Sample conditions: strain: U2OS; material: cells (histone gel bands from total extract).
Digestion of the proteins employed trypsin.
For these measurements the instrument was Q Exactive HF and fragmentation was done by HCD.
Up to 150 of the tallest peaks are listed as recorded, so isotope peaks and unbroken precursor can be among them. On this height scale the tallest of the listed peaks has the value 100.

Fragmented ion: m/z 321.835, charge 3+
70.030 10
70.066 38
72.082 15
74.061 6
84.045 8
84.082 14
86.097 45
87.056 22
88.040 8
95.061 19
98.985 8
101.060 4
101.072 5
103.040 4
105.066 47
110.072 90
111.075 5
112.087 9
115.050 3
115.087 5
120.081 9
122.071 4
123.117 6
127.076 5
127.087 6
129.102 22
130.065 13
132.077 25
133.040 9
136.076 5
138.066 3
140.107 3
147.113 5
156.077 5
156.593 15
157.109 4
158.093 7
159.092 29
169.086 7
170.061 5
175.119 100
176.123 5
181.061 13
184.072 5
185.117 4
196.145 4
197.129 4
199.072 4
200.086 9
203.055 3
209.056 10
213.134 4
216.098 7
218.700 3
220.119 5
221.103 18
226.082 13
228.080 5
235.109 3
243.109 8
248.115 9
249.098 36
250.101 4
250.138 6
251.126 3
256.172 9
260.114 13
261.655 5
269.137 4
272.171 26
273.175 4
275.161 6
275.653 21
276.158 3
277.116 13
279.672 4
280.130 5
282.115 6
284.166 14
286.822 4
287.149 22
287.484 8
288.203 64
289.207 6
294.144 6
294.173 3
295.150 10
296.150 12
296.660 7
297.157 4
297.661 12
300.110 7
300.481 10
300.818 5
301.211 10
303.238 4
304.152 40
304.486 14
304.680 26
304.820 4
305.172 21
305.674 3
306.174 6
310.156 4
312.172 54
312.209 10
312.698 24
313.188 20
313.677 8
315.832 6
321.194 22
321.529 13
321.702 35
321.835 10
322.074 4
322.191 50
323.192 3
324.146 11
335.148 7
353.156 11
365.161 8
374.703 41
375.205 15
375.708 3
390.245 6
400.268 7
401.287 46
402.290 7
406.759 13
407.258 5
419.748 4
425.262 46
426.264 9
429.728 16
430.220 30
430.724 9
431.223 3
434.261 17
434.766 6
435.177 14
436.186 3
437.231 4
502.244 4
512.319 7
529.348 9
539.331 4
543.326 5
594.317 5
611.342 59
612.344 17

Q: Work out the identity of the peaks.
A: y1+ +R at 175.119; y2++ +H at 156.593; y3+ +L at 425.262; y3++ at 213.134; y4+ +W at 611.342; y5++ +H at 374.703; y5+++ at 250.138; b2+ +SQ at 216.098; b3+ +H at 353.156; y1-H2O+ at 157.109; y1-NH3+ at 158.093; y2-NH3+ at 295.150; y4-NH3+ at 594.317; y4-NH3++ at 297.661; y6-NH3++ at 430.220; b2-NH3+ at 199.072; b3-H2O+ at 335.148; precursor-H2O+++ at 315.832; precursor+++ at 321.835; internal HWL at 437.231; immonium Q-NH3 at 84.045; immonium L/I at 86.097; immonium Q at 101.072; immonium H at 110.072; immonium R-NH3 at 112.087; immonium W at 159.092; immonium H 13C at 111.075; y1+ 13C at 176.123; y5++ 13C at 375.205; y5++ 13C2 at 375.708; y3+ 13C at 426.264; y6-NH3++ 13C at 430.724; y6-NH3++ 13C2 at 431.223; y4+ 13C at 612.344

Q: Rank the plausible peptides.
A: SQHWLHR
Estimated confidence: confident
Other candidates: nothing close